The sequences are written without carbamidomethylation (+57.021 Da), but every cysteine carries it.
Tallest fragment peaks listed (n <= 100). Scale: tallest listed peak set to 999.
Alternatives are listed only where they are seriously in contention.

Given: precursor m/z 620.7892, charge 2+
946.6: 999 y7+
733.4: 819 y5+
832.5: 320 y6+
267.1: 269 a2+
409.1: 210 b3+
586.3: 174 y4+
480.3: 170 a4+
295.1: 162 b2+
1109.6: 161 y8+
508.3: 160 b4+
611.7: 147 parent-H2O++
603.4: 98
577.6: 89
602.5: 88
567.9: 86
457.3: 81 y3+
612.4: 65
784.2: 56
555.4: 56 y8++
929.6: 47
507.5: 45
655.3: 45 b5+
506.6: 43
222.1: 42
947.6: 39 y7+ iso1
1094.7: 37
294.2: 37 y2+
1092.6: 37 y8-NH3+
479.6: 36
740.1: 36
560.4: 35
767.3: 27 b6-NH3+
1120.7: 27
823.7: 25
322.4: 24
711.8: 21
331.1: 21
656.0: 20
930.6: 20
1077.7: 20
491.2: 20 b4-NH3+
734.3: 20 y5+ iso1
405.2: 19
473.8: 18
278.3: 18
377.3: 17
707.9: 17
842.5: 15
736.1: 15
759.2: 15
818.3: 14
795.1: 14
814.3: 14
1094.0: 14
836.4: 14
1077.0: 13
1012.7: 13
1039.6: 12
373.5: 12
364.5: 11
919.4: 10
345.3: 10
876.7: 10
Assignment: MYNVFEYFK (firm)
Elemental formula: C61H81N11O15S
Calculated monoisotopic mass: 1239.5634 Da
Precursor error: +0.3 ppm
Bond coverage: 7 of 8
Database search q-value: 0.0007
Protein's organism: Staphylococcus aureus
Stretches of unproven order: F8-K9

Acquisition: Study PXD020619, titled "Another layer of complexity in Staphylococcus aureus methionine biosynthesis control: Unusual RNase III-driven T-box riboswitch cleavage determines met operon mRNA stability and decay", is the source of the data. Organism: Staphylococcus aureus subsp. aureus str. Newman. The sample: strain: Newman; material: cells; medium: chemically defined medium without methionine; treatment: methionine addition after methionine deprivation; dose: 10 mM methionine. Protease: trypsin. Low-resolution MS/MS; allow 0.5 m/z on fragment masses.